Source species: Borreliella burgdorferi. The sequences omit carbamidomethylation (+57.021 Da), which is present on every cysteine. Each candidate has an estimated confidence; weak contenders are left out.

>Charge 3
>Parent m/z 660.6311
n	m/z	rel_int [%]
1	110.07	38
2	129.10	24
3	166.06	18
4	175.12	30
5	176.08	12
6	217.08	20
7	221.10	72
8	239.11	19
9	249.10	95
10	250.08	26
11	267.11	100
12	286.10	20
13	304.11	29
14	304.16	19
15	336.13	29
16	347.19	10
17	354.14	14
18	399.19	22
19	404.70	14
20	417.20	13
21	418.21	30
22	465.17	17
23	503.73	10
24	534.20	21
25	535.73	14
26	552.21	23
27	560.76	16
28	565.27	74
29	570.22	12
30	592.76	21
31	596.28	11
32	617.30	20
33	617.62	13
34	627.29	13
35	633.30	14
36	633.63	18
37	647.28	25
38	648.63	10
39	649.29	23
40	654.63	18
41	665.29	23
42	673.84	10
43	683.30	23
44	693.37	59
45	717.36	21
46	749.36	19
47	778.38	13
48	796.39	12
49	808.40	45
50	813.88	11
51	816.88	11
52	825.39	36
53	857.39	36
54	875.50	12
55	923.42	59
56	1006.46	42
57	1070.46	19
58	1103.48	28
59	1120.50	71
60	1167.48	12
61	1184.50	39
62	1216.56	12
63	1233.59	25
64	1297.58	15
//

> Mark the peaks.
175.12: y1 +R; 304.16: y2 +E; 418.21: y3 +N; 565.27: y4 +F; 693.37: y5 +K; 347.19: y5^2; 808.40: y6 +D; 404.70: y6^2; 923.42: y7 +D; 1070.46: y8 +M[Oxidation]; 535.73: y8^2; 1184.50: y9 +N; 592.76: y9^2; 1297.58: y10 +L; 649.29: y10^2; 749.36: y12^2 +SL; 813.88: y13^2 +E; 857.39: y14^2 +S; 617.62: y15^3 +H; 267.11: b2 +EH; 354.14: b3 +S; 570.22: b5 +ES; 683.30: b6 +L; 796.39: b7 +L; 1006.46: y8-CH4SO; 503.73: y8-CH4SO^2; 1120.50: y9-CH4SO; 1167.48: y9-NH3; 560.76: y9-CH4SO^2; 1233.59: y10-CH4SO; 617.30: y10-CH4SO^2; 717.36: y12-CH4SO^2; 825.39: y14-CH4SO^2; 249.10: b2-H2O; 336.13: b3-H2O; 465.17: b4-H2O; 552.21: b5-H2O; 665.29: b6-H2O; 778.38: b7-H2O; 239.11: a2; 654.63: prec-H2O^3; 217.08: SE internal; 286.10: SES-H2O internal; 304.11: SES internal; 417.20: SESL internal; 110.07: imm H

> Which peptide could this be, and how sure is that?
EHSESLLNM[Oxidation]DDKFNER - 99%